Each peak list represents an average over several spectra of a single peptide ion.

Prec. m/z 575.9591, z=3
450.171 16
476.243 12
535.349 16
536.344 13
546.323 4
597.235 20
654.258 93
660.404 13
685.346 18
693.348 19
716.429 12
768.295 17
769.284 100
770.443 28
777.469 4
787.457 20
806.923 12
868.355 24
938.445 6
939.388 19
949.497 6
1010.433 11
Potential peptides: {"QIVVIYAAVN(+0.98)GFC(+57.02)DR": "near certain"}
Modified residues: deamidation on N10 and carbamidomethylation on C13; Formula: C77H120N20O23S; Cleavages seen: 7 of 14; Protein match: ATP synthase subunit alpha, mitochondrial (ATPA, P05494); Position in protein: 444-458; Residues whose order the peaks leave open: Q1-Y6, C13-R15
Assigned peaks: 450.171 y3, 535.349 b5-H2O, 536.344 b5-NH3, 597.235 y4, 654.258 y5, 716.429 b6, 769.284 y6, 770.443 b7-NH3, 787.457 b7, 868.355 y7, 939.388 y8, 1010.433 y9

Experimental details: Biological source: Zea mays. The peptide ions were fragmented by CID.